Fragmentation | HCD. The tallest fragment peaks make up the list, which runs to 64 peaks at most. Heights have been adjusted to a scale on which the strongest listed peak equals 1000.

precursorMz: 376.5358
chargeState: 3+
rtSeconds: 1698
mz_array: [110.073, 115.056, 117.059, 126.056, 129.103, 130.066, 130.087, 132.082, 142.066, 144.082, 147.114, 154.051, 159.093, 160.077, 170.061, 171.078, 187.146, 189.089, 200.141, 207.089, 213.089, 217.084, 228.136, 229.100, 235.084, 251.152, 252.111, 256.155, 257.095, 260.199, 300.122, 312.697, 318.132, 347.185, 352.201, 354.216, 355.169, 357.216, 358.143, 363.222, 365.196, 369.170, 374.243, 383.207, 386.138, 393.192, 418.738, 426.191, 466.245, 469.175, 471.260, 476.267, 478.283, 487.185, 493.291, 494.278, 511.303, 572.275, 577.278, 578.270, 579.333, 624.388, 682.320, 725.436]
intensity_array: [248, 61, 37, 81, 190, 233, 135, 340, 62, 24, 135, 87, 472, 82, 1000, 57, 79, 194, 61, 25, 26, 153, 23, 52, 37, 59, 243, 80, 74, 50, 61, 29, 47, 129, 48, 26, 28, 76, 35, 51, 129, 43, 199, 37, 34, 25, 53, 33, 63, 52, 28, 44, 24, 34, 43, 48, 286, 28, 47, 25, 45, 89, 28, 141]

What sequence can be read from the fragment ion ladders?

In neutral form, the 3+ precursor at m/z 376.5358 has a mass of 1126.586 Da.

y ladder from the C-terminus, baseline water + proton = 19.018:
y1 147.114: +128.096 = K
y2 260.199: +113.085 = L/I
y3 374.243: +114.044 = N
y4 511.303: +137.060 = H
y5 624.388: +113.085 = L/I
y6 725.436: +101.048 = T
Subtract the last y ion from the whole peptide (MH+): 402.16 = residues left unassigned

Sequence with mass gaps: [gap 402.16]TLHNLK. Leu and Ile weigh the same, so both are written L.

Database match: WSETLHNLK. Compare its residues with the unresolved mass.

- WSE: calculated 402.154, observed 402.16
The whole peptide comes to 1126.577 Da, against 1126.586 measured.

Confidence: 99%
Peak annotations: 110.073 is H immonium, 129.103 is y1-H2O, 130.087 is y1-NH3, 147.114 is y1, 159.093 is W immonium, 256.155 is y4(2+), 260.199 is y2, 300.122 is int. SET-H2O, 312.697 is y5(2+), 318.132 is int. SET, 352.201 is int. TLH, 354.216 is y6-H2O(2+), 357.216 is y3-NH3, 363.222 is y6(2+), 365.196 is int. LHN, 374.243 is y3, 418.738 is y7-H2O(2+), 426.191 is b7-NH3(2+), 466.245 is int. TLHN, 471.260 is y8(2+), 478.283 is int. LHNL, 493.291 is y4-H2O, 494.278 is y4-NH3, 511.303 is y4, 624.388 is y5, 725.436 is y6